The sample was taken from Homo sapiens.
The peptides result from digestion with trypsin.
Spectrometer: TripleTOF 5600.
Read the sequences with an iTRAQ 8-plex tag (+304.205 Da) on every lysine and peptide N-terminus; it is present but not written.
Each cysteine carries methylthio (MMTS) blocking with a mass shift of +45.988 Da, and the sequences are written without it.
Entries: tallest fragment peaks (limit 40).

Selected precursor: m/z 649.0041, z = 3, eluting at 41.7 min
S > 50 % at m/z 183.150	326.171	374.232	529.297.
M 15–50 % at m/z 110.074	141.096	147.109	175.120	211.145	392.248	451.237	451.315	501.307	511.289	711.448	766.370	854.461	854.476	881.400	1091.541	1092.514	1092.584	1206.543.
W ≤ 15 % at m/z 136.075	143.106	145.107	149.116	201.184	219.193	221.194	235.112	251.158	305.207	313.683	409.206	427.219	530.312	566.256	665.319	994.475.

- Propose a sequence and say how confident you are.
  SHPLDPIDTVDFER (99%)

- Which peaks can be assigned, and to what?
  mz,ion
110.074,immonium H
175.120,y1
183.150,PL-CO internal
211.145,PL internal
313.683,b3(2+)
326.171,PLD internal
392.248,b1
427.219,PIDT internal
451.237,y3
501.307,a2
511.289,b2-H2O
529.297,b2
566.256,y4
665.319,y5
766.370,y6
854.461,b5
881.400,y7
994.475,y8
1091.541,y9
1206.543,y10

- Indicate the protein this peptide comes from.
  Glutamine--tRNA ligase (QARS1, P47897), residues 96 to 109.